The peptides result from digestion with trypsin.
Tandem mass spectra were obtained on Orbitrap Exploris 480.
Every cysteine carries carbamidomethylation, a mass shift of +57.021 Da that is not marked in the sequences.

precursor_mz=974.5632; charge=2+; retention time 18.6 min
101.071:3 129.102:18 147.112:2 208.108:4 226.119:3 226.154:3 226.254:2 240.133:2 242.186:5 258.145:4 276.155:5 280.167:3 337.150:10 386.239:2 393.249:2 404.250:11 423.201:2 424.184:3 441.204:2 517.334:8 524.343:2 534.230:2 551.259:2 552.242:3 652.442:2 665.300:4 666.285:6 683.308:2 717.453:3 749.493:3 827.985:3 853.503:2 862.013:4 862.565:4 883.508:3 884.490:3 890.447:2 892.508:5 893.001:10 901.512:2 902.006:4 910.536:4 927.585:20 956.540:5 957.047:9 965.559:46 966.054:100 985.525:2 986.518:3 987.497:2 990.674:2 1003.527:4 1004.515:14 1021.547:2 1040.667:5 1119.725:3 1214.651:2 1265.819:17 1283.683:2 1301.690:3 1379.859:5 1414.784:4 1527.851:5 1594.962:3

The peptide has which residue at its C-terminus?
Lysine, K.

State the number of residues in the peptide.
17 amino acid residues.

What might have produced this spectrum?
{"QPQSQNPKLPLSILKEK": "99%"}

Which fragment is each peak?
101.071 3 a1
129.102 18 y1-H2O
147.112 2 y1
208.108 4 b2-H2O
226.119 3 b2
226.154 3 int. PK
226.254 2 none
240.133 2 none
242.186 5 int. KL
258.145 4 y2-H2O
276.155 5 y2
280.167 3 none
337.150 10 b3-NH3
386.239 2 y3-H2O
393.249 2 none
404.250 11 y3
423.201 2 b4-H2O
424.184 3 b4-NH3
441.204 2 b4
517.334 8 y4
524.343 2 int. PLSIL
534.230 2 none
551.259 2 b5-H2O
552.242 3 b5-NH3
652.442 2 int. PLSILK
665.300 4 b6-H2O
666.285 6 b6-NH3
683.308 2 b6
717.453 3 y6
749.493 3 none
827.985 3 b15-H2O^2
853.503 2 y15-NH3^2
862.013 4 y15^2
862.565 4 none
883.508 3 none
884.490 3 none
890.447 2 b8-H2O
892.508 5 b16-H2O^2
893.001 10 b16-NH3^2
901.512 2 b16^2
902.006 4 b16^2+i
910.536 4 y16^2
927.585 20 y8
956.540 5 none
957.047 9 none
965.559 46 precursor-H2O^2
966.054 100 precursor-NH3^2
985.525 2 none
986.518 3 none
987.497 2 none
990.674 2 none
1003.527 4 b9-H2O
1004.515 14 b9-NH3
1021.547 2 b9
1040.667 5 y9
1119.725 3 none
1214.651 2 b11-NH3
1265.819 17 y11
1283.683 2 none
1301.690 3 b12-NH3
1379.859 5 y12
1414.784 4 b13-NH3
1527.851 5 b14-NH3
1594.962 3 y14